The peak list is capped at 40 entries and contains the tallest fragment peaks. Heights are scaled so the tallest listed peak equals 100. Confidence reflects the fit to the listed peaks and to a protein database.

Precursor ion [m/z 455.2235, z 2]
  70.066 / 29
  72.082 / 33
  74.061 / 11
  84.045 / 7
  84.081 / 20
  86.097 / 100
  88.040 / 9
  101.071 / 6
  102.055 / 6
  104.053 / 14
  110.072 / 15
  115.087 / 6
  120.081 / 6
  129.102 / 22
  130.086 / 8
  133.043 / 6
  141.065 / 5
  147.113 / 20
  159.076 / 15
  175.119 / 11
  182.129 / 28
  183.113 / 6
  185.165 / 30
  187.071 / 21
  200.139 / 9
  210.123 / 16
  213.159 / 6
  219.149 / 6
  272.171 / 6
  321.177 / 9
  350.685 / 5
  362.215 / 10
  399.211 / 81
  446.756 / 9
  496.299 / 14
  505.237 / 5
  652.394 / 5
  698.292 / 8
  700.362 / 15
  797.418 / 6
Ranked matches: unknown

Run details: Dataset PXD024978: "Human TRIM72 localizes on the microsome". This sample is of Homo sapiens origin. Experimental condition: strain: HEK293T; material: TRIM72-bound microvesicle fraction (size exclusion chromatography); genotype: overexpression of 2xStrep-tagged human TRIM72; time: 48 h after transfection; extract: streptactin affinity purification and size exclusion fraction, FASP digest. Cleavage enzyme: trypsin. Instrument used: Q Exactive. Fragmentation used: HCD.